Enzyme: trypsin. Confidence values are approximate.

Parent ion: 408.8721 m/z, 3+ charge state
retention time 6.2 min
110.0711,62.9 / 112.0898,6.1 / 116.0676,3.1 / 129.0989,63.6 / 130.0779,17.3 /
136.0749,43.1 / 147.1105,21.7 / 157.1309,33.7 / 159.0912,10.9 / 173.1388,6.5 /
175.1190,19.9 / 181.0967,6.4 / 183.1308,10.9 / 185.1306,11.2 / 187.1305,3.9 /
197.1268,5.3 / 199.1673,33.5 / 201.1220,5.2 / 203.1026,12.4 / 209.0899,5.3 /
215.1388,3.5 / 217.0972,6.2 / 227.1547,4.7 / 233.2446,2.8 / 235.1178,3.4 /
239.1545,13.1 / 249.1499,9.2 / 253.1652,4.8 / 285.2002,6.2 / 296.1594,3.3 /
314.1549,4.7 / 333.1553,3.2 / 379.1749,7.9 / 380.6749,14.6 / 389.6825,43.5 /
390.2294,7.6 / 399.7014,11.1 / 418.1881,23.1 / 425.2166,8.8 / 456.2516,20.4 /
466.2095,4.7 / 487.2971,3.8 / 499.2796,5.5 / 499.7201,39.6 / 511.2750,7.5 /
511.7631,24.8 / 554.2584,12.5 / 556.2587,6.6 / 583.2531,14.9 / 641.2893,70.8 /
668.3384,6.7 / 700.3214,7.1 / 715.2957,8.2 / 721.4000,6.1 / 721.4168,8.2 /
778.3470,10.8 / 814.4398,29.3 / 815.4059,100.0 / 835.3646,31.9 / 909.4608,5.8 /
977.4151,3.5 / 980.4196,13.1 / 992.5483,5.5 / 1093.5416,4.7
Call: IIYGHSESYR - 0.99
Modified residues: none; Elemental formula: C55H81N15O17; Intensity explained: 39%; Bonds covered: 8 of 9; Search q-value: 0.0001; Neutral mass: 1223.594 Da; Residues whose order the peaks leave open: S8-Y9
Ions assigned:
mz,ion
110.0711,imm. H
136.0749,imm. Y
175.1190,y1
380.6749,y6-H2O++
389.6825,y6++
418.1881,y7++
425.2166,y3
499.7201,y8++
554.2584,y4
556.2587,y9++
641.2893,y5
778.3470,y6
835.3646,y7
980.4196,y8-H2O